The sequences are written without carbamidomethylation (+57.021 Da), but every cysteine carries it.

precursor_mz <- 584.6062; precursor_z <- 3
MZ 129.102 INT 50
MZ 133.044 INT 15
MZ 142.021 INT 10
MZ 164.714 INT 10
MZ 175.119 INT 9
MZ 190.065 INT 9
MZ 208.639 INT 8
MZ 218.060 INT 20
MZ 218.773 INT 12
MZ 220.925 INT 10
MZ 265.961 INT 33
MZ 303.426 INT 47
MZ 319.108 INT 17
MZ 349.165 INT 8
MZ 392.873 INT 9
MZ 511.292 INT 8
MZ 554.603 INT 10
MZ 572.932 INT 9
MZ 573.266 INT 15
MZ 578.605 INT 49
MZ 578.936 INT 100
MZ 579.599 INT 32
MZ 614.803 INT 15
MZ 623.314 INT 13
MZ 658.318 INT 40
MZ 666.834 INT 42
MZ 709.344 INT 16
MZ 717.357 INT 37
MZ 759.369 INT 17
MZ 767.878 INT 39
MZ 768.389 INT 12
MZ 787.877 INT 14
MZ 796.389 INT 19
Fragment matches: {"578.94": "precursor-NH3³⁺", "578.61": "precursor-H2O³⁺", "666.83": "y12²⁺", "658.32": "y12-NH3²⁺", "767.88": "y14²⁺", "717.36": "y13²⁺", "218.06": "b2", "796.39": "y15²⁺", "759.37": "y14-NH3²⁺", "319.11": "b3", "133.04": "a1", "614.80": "y11-NH3²⁺", "787.88": "y15-NH3²⁺", "623.31": "y11²⁺", "175.12": "y1", "190.07": "a2"}
Best hit: CGTTSAPGRATCRNSR - very likely, 90%
PTMs: only the fixed ones
Molecular formula: C65H114N28O25S2
Monoisotopic mass: 1750.7951 Da
Precursor mass error: +0.9 ppm
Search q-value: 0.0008
Measured neutral mass: 1750.797 Da
Residues the ladder does not order: A6-S15

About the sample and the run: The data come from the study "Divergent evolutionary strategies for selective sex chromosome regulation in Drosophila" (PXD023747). Species: Drosophila virilis. The proteins underwent trypsin digestion. Precursors were fragmented using HCD; instrument: Q Exactive HF.